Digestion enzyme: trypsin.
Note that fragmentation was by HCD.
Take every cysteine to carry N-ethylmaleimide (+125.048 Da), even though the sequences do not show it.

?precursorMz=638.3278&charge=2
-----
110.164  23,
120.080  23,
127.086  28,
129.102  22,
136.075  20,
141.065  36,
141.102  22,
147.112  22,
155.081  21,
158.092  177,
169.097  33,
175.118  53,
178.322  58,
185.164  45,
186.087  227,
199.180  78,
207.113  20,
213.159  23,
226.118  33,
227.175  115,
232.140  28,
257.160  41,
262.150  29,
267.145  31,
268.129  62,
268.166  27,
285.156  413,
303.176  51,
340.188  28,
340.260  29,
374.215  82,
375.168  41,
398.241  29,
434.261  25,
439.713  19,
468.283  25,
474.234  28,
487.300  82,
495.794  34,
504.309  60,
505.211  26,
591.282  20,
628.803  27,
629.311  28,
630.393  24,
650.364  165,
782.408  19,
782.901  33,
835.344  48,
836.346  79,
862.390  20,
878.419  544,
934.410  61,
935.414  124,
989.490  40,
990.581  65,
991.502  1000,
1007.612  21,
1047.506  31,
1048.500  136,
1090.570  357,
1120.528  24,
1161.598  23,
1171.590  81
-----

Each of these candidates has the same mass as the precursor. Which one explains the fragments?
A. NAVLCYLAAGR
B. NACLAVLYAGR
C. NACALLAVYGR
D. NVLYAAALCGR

Final answer: A, NAVLCYLAAGR.

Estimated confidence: confident, 99%
Labelled peaks: y1 at 175.118, y2 at 232.140, y3 at 303.176, y4 at 374.215, y5 at 487.300, y6 at 650.364, y7 at 878.419, y7^2+ at 439.713, y8 at 991.502, y9 at 1090.570, y10 at 1161.598, b2 at 186.087, b3 at 285.156, b4 at 398.241, b3-H2O at 267.145, b3-NH3 at 268.129, a2 at 158.092, a3 at 257.160, int VL-CO at 185.164, int VL at 213.159, int LCY at 505.211, imm Y at 136.075